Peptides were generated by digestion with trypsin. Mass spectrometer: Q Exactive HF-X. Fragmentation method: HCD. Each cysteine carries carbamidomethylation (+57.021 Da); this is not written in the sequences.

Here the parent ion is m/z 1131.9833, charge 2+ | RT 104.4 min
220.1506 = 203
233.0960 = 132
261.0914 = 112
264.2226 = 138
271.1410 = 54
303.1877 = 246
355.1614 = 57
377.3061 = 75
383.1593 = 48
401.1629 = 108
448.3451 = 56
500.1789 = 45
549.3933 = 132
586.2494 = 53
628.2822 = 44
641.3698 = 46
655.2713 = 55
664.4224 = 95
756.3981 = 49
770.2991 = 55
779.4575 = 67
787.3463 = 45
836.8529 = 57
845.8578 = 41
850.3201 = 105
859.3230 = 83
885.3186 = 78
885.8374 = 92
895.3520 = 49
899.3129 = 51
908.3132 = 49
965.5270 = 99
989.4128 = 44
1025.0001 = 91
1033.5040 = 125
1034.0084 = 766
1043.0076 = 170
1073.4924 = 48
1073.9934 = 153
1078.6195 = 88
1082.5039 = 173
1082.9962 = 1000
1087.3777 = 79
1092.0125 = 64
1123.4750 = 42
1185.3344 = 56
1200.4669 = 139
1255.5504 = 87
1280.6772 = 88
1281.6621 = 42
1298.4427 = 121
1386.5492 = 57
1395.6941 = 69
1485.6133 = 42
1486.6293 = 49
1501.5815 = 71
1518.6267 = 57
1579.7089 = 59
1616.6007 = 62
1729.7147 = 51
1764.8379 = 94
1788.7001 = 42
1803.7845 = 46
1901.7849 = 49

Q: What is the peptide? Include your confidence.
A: R(+6)GT(ph)GQS(ph)DDSDIWDDTALIK(+4) 99%

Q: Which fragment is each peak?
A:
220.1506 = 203 [b_2]
233.0960 = 132 [n/a]
261.0914 = 112 [n/a]
264.2226 = 138 [y_2]
271.1410 = 54 [n/a]
303.1877 = 246 [b_3-H3PO4]
355.1614 = 57 [n/a]
377.3061 = 75 [y_3]
383.1593 = 48 [b_3-H2O]
401.1629 = 108 [b_3]
448.3451 = 56 [y_4]
500.1789 = 45 [n/a]
549.3933 = 132 [y_5]
586.2494 = 53 [b_5]
628.2822 = 44 [n/a]
641.3698 = 46 [n/a]
655.2713 = 55 [b_6-H3PO4]
664.4224 = 95 [y_6]
756.3981 = 49 [n/a]
770.2991 = 55 [b_7-H3PO4]
779.4575 = 67 [y_7]
787.3463 = 45 [n/a]
836.8529 = 57 [n/a]
845.8578 = 41 [n/a]
850.3201 = 105 [n/a]
859.3230 = 83 [b_15-H3PO4++]
885.3186 = 78 [b_8-H3PO4]
885.8374 = 92 [n/a]
895.3520 = 49 [n/a]
899.3129 = 51 [b_15-H2O++]
908.3132 = 49 [b_15++]
965.5270 = 99 [y_8]
989.4128 = 44 [n/a]
1025.0001 = 91 [n/a]
1033.5040 = 125 [n/a]
1034.0084 = 766 [n/a]
1043.0076 = 170 [n/a]
1073.4924 = 48 [n/a]
1073.9934 = 153 [n/a]
1078.6195 = 88 [y_9]
1082.5039 = 173 [n/a]
1082.9962 = 1000 [precursor-H3PO4++]
1087.3777 = 79 [b_10-H3PO4]
1092.0125 = 64 [n/a]
1123.4750 = 42 [precursor-NH3++]
1185.3344 = 56 [n/a]
1200.4669 = 139 [b_11-H3PO4]
1255.5504 = 87 [n/a]
1280.6772 = 88 [y_11]
1281.6621 = 42 [n/a]
1298.4427 = 121 [b_11]
1386.5492 = 57 [b_12-H3PO4]
1395.6941 = 69 [y_12]
1485.6133 = 42 [n/a]
1486.6293 = 49 [n/a]
1501.5815 = 71 [b_13-H3PO4]
1518.6267 = 57 [n/a]
1579.7089 = 59 [n/a]
1616.6007 = 62 [b_14-H3PO4]
1729.7147 = 51 [n/a]
1764.8379 = 94 [y_16-H3PO4]
1788.7001 = 42 [b_16-H3PO4]
1803.7845 = 46 [n/a]
1901.7849 = 49 [b_17-H3PO4]

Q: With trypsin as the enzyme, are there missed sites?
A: There are none.

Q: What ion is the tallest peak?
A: Identity of m/z 1082.9962: precursor-H3PO4++ - the whole peptide after loss of phosphoric acid.

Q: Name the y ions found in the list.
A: y2, y3, y4, y5, y6, y7, y8, y9, y11 and y12.